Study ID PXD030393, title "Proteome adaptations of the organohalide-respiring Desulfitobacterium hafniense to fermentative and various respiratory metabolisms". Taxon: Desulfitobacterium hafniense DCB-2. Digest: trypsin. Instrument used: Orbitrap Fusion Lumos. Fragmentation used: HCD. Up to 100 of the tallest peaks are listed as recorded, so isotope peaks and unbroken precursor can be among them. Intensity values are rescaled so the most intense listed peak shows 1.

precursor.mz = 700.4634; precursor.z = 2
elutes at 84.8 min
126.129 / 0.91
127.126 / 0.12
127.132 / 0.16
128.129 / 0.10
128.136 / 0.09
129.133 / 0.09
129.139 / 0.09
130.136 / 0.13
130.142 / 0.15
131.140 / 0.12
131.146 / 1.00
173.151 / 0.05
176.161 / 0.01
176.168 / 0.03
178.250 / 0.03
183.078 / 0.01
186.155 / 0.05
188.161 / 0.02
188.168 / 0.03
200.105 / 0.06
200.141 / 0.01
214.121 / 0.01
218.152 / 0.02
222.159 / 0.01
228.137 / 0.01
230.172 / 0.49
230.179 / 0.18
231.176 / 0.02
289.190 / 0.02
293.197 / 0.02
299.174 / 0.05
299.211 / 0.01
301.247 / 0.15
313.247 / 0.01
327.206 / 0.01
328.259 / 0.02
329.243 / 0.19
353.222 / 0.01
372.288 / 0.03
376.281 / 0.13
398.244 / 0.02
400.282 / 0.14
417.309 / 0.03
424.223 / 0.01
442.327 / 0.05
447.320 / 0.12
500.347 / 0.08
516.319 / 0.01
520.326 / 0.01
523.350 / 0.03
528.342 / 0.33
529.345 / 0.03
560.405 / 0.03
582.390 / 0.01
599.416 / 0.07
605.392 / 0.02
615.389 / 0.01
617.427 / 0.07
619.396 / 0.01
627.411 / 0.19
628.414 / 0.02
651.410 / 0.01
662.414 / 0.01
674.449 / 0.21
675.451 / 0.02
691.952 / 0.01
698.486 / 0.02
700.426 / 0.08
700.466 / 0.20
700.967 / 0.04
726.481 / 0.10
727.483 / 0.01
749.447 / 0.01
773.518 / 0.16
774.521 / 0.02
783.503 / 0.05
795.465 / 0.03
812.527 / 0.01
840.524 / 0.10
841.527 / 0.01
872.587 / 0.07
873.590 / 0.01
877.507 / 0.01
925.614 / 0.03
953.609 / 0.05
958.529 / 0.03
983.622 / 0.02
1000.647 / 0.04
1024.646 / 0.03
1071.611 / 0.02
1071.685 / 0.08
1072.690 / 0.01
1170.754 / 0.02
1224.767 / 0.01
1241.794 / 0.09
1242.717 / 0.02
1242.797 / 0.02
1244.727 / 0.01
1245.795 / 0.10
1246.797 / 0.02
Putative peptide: (+229.16)-VAQVVGGIAK(+229.16) - 99%
Molecular formula: C58[13C]8H116N14[15N]2O16; Calculated monoisotopic mass: 1398.8964 Da; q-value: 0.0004; Taxon: Desulfitobacterium hafniense
Peaks accounted for: y1 = 376.28, y2 = 447.32, y3 = 560.41, y4 = 617.43, y5 = 674.45, y6 = 773.52, y7 = 872.59, y8 = 1000.65, y9 = 1071.69, b1 = 329.24, b2 = 400.28, b3 = 528.34, b4 = 627.41, b5 = 726.48, b6 = 783.50, b7 = 840.52, b8 = 953.61, b9 = 1024.65, y4-H2O = 599.42, y8-NH3 = 983.62, a1 = 301.25, a2 = 372.29, a3 = 500.35, a5 = 698.49, a7 = 812.53, a8 = 925.61, precursor-NH3^2+ = 691.95, precursor^2+ = 700.47, int. AQ = 200.11, int. QV-CO = 200.14, int. VGG = 214.12, int. QV = 228.14, int. AQV = 299.17, int. QVV = 327.21, int. AQVV = 398.24, intact tag = 230.17, reporter ion = 126.13, reporter ion = 127.13, reporter ion = 127.13, reporter ion = 128.13, reporter ion = 128.14, reporter ion = 129.13, reporter ion = 129.14, reporter ion = 130.14, reporter ion = 130.14, reporter ion = 131.14, reporter ion = 131.15, intact tag isotope = 231.18, b3 isotope = 529.35, b4 isotope = 628.41, y5 isotope = 675.45, precursor^2+ isotope = 700.97, b5 isotope = 727.48, y6 isotope = 774.52, b7 isotope = 841.53, y7 isotope = 873.59, y9 isotope = 1072.69
Further peaks fit a co-eluting peptide: (+229.16)-VLYGSQFK(+229.16)/2 at m/z 700.43, with b2 = 442.33, y2 = 523.35, b3 = 605.39, y3 = 651.41, b4 = 662.41, b5 = 749.45, y5 = 795.47, b6 = 877.51, y6 = 958.53, y7 = 1071.61